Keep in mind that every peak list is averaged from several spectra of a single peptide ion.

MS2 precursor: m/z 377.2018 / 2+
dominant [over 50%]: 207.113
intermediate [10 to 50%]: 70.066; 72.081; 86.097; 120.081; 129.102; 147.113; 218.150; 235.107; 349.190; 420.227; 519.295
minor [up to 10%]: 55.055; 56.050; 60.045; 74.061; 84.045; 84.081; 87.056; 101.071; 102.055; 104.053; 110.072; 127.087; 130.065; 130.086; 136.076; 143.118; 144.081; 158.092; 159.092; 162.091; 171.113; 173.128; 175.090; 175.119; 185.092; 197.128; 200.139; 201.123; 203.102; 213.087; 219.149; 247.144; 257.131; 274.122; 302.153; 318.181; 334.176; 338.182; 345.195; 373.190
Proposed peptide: SFVAMAK (confidence 99%)
Chemical formula: C34H56N8O9S; Theoretical neutral mass: 752.3891 Da; Intensity explained: 74%; Species: Escherichia coli; Residues the ladder does not order: S1-F2
Fragment assignments:
| m/z | ion |
|---|---|
| 60.05 | a1 |
| 72.08 | imm(V) |
| 84.08 | imm(K-17) |
| 104.05 | imm(M) |
| 120.08 | imm(F) |
| 129.10 | y1-18 |
| 130.09 | y1-17 |
| 143.12 | int VA-28 |
| 147.11 | y1 |
| 171.11 | int VA |
| 200.14 | y2-18 |
| 201.12 | y2-17 |
| 207.11 | a2 |
| 218.15 | y2 |
| 219.15 | int FV-28 |
| 235.11 | b2 |
| 247.14 | int FV |
| 274.12 | int AMA |
| 302.15 | int VAM |
| 318.18 | int FVA |
| 334.18 | b3 |
| 349.19 | y3 |
| 373.19 | int VAMA |
| 420.23 | y4 |
| 519.30 | y5 |

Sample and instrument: Sample organism: Escherichia coli. Fragmentation method: HCD.